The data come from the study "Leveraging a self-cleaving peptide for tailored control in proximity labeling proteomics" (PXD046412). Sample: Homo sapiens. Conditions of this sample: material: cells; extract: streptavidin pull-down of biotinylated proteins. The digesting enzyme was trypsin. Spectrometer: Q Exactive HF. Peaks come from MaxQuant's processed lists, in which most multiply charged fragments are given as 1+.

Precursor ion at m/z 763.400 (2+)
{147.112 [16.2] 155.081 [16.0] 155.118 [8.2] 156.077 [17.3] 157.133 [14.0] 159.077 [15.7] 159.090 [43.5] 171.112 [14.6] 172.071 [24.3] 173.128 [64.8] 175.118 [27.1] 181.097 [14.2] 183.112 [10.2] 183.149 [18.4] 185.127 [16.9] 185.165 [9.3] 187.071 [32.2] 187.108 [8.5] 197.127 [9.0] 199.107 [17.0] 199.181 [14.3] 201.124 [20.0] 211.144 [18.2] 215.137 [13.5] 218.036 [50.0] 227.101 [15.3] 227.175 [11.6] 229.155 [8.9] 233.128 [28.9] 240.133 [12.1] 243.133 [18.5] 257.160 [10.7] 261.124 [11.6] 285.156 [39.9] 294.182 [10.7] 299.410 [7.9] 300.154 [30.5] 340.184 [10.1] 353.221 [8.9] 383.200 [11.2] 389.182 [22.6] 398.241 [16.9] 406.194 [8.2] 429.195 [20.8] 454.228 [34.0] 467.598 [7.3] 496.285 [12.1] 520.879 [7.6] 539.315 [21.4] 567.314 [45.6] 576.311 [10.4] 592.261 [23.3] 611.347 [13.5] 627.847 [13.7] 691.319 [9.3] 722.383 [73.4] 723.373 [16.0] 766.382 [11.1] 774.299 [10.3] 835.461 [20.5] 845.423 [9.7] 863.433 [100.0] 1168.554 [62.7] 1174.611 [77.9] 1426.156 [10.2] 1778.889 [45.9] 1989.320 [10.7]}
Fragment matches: 156.077 is y1, 383.200 is y3, 496.285 is y4, 722.383 is y6, 835.461 is y7, 187.071 is b2, 300.154 is b3, 429.195 is b4, 592.261 is b5, 691.319 is b6, 159.077 is a2
Putative peptide: DALEYVIPELNIH
Probability: 99%
Intensity explained: 18%
Cleavages seen: 9 of 12
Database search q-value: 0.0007
Measured neutral mass: 1524.785 Da
Termini: one end was not made by the enzyme
Order not fixed by the main ion series: D1-A2, P8-E9, N11-I12